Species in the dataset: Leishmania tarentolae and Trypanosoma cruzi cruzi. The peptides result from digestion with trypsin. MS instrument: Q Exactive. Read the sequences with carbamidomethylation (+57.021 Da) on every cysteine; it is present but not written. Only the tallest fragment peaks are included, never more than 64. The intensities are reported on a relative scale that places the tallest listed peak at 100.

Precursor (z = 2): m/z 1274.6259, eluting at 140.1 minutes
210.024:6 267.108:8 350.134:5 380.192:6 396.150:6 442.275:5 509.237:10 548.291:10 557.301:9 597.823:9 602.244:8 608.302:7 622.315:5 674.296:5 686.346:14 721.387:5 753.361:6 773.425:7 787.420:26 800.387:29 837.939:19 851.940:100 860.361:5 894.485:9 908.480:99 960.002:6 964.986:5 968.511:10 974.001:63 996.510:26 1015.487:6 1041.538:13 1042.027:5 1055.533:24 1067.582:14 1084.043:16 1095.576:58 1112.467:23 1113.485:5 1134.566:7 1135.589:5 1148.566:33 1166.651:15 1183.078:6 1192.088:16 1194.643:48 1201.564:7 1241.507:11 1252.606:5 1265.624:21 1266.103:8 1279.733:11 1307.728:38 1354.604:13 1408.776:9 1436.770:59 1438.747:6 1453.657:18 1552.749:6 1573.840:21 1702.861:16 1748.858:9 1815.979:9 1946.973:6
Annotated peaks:
mz,ion
602.244,y5
1112.467,y9
1241.507,y10 +E
1354.604,y11 +L
1453.657,y12 +V
1552.749,y13 +V
1748.858,y15 +PV
442.275,b4
557.301,b5 +D
686.346,b6 +E
800.387,b7 +N
996.510,b9 +PV
1095.576,b10 +V
1194.643,b11 +V
597.823,b11²⁺
1307.728,b12 +L
1436.770,b13 +E
1573.840,b14 +H
787.420,b14²⁺
1702.861,b15 +E
851.940,b15²⁺
908.480,b16²⁺ +L
1946.973,b17 +M
974.001,b17²⁺
1055.533,b18²⁺ +Y
1084.043,b19²⁺ +G
1148.566,b20²⁺ +E
1192.088,b21²⁺ +S
964.986,b17-H2O²⁺
1183.078,b21-H2O²⁺
968.511,a9
1067.582,a10
1166.651,a11
1279.733,a12
1408.776,a13
1265.624,precursor-H2O²⁺
1266.103,precursor-NH3²⁺
267.108,int. EH
350.134,int. YGE
380.192,int. LEH
396.150,int. EHE
509.237,int. LEHE
First choice: TAIRDENPVVVLEHELMYGESF (99%)
PTMs: none
Precursor mass error: +2.2 ppm
Backbone bonds with an ion: 17 of 21
Measured neutral mass: 2547.237 Da
Peptide ends: one end was not made by the enzyme
Residues the ladder does not order: T1-R4, P8-V9